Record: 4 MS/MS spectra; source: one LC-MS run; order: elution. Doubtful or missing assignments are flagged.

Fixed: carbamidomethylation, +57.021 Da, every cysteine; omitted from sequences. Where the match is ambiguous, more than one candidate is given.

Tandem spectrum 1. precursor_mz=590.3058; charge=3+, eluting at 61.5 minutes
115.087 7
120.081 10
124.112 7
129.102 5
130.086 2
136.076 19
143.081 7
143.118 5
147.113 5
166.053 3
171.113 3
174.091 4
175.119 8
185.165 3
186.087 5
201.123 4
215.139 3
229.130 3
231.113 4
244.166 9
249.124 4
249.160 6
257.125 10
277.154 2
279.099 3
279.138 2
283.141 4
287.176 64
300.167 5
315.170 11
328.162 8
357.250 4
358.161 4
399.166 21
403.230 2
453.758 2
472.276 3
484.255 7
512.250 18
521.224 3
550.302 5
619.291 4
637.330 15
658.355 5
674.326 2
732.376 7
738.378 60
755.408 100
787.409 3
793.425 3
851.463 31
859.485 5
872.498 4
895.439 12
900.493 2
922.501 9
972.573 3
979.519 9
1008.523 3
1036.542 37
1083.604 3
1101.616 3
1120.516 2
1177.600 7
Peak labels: [(147.113, "y1 +K"), (859.485, "y7"), (972.573, "y8 +I"), (1101.616, "y9 +E"), (129.102, "y1-H2O"), (130.086, "y1-NH3"), (1083.604, "y9-H2O"), (738.378, "y12-NH3++"), (249.124, "a2"), (120.081, "imm. F"), (136.076, "imm. Y")]
Candidate peptides:
1. EFYDIEINKEDIIK: 90%
Mods: none
Intensity explained: 19%

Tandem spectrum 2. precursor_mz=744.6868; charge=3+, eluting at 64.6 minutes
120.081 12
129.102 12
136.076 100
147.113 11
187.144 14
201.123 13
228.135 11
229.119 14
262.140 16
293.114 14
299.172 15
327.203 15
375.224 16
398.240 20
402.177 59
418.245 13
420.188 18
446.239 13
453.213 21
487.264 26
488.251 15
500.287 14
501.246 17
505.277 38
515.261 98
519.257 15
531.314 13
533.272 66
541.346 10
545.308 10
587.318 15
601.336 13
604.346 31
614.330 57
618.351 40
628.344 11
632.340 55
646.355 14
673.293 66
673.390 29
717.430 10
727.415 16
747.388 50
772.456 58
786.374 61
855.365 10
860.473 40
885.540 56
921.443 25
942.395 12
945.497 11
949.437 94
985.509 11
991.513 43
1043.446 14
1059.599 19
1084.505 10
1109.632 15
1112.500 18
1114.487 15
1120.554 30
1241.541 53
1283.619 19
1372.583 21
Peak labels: [(147.113, "y1 +K"), (262.140, "y2 +D"), (375.224, "y3 +I"), (531.314, "y5 +GV"), (618.351, "y6 +S"), (747.388, "y7 +E"), (860.473, "y8 +I"), (991.513, "y9 +M"), (1120.554, "y10 +E"), (1283.619, "y11 +Y"), (673.293, "b6"), (786.374, "b7 +L"), (949.437, "b8 +Y"), (1112.500, "b9 +Y"), (1241.541, "b10 +E"), (1372.583, "b11 +M"), (129.102, "y1-H2O"), (921.443, "a8"), (1084.505, "a9"), (201.123, "int. DL-CO"), (229.119, "int. DL"), (293.114, "int. YE"), (136.076, "imm. Y")]
Candidate peptides:
1. TREGNDLYYEMIESGVIDK: 99%
Mods: none
Intensity explained: 44%

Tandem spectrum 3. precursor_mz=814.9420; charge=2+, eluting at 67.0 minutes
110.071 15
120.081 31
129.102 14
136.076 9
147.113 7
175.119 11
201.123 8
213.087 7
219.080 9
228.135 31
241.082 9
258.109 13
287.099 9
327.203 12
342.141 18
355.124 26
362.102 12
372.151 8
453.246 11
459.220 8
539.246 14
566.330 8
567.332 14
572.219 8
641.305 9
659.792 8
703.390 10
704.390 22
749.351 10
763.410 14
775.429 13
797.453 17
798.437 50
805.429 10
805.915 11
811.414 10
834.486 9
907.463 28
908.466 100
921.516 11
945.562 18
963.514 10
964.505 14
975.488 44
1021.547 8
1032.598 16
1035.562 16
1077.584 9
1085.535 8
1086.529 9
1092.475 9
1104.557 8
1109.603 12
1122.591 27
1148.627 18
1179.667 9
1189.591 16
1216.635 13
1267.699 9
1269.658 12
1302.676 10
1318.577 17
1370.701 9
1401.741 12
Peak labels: [(147.113, "y1 +K"), (1189.591, "y10"), (1302.676, "y11 +I"), (1401.741, "y12 +V"), (228.135, "b2 +VQ"), (327.203, "b3 +V"), (1085.535, "b9"), (129.102, "y1-H2O"), (1086.529, "b9 iso1")]
Candidate peptides:
1. VQVIEQQMENLLGK: 65%
Likely also present: KM(ox)GDTVTFETVIQPDALEFQR, 3+, precursor 814.41. Ions: y1 175.119, b7 749.351, y6 763.410, y8 975.488, y10 1216.635

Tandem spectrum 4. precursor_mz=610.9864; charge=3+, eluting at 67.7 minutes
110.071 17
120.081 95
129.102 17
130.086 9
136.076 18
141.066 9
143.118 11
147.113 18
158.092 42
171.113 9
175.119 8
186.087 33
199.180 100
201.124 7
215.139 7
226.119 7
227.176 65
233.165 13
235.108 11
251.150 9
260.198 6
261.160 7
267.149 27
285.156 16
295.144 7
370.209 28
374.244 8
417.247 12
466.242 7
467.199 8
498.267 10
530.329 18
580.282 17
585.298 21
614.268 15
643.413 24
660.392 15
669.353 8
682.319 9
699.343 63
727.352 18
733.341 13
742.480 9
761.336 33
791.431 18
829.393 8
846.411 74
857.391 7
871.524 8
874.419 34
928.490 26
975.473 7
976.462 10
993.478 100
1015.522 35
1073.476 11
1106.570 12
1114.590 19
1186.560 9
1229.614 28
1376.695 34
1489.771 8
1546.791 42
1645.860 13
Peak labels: [(147.113, "y1 +K"), (260.198, "y2 +I"), (660.392, "y6"), (791.431, "y7 +M"), (928.490, "y8 +H"), (1015.522, "y9 +S"), (1114.590, "y10 +V"), (1229.614, "y11 +D"), (1376.695, "y12 +F"), (1489.771, "y13 +L"), (1546.791, "y14 +G"), (1645.860, "y15 +V"), (186.087, "b2 +NA"), (285.156, "b3 +V"), (129.102, "y1-H2O"), (130.086, "y1-NH3"), (585.298, "b6-NH3"), (699.343, "b7-H2O"), (158.092, "a2"), (143.118, "int. AV-CO"), (171.113, "int. AV"), (215.139, "int. IT"), (233.165, "int. LF-CO"), (261.160, "int. LF"), (417.247, "int. VGLF"), (110.071, "imm. H"), (120.081, "imm. F")]
Candidate peptides:
1. NAVGLFDVSHMGEITIK: 99%
Mods: none
Intensity explained: 45%

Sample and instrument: Protein cleavage by trypsin. Recorded on Orbitrap Exploris 480.